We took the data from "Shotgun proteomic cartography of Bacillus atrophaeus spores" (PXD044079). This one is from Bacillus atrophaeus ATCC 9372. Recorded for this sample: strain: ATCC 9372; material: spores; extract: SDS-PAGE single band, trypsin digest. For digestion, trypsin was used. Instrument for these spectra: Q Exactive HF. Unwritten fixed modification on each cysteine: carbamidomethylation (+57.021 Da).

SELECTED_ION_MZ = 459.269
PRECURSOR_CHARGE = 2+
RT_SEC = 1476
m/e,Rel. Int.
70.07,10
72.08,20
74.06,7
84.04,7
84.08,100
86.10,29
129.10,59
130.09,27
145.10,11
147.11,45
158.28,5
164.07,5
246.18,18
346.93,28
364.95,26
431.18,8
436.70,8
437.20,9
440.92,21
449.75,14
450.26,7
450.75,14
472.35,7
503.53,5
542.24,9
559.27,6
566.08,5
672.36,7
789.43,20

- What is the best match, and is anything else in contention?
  {"KSDDIIVK": "98%"}

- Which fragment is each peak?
  147.11 -> y1, 246.18 -> y2, 472.35 -> y4, 789.43 -> y7, 559.27 -> b5, 672.36 -> b6, 129.10 -> y1-H2O, 130.09 -> y1-NH3, 542.24 -> b5-NH3, 450.26 -> parent-H2O++, 450.75 -> parent-NH3++, 431.18 -> int SDDI, 72.08 -> imm. V, 84.08 -> imm. K-NH3, 86.10 -> imm. L/I

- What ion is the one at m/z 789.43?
  It is y7 at m/z 789.43: the last 7 residues (SDDIIVK), charge 1+.